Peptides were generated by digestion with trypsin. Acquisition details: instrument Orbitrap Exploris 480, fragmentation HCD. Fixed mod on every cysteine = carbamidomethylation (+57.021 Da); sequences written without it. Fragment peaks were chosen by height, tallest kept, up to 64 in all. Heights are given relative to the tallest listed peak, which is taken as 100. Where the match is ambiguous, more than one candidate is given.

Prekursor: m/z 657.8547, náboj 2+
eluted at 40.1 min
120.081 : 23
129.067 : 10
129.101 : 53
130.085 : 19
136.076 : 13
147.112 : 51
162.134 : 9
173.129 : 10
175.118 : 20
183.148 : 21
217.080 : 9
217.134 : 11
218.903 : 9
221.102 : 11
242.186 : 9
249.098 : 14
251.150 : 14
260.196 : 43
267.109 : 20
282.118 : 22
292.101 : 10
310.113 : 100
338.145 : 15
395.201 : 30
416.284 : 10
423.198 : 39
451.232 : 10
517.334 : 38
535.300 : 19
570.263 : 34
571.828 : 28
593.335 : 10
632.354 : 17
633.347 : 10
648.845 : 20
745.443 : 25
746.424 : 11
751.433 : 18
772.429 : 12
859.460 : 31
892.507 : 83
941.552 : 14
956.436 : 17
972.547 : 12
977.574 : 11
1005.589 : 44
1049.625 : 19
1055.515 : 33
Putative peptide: N[+0.9840]GHLFIDTGVLK (0.98)
Theoretical neutral mass: 1313.6980 Da; Precursor error: -2.4 ppm; Stretches of unproven order: N1-G2
Ions assigned: 120.081 -> imm(F), 129.101 -> y1-H2O, 130.085 -> y1-NH3, 147.112 -> y1, 217.080 -> int. DT, 242.186 -> y2-H2O, 251.150 -> int. HL, 260.196 -> y2, 282.118 -> a3, 292.101 -> b3-H2O, 310.113 -> b3, 395.201 -> a4, 416.284 -> y4, 423.198 -> b4, 517.334 -> y5, 570.263 -> b5, 571.828 -> y10 2+, 632.354 -> y6, 648.845 -> precursor-H2O 2+, 745.443 -> y7, 892.507 -> y8, 956.436 -> b9, 1005.589 -> y9, 1055.515 -> b10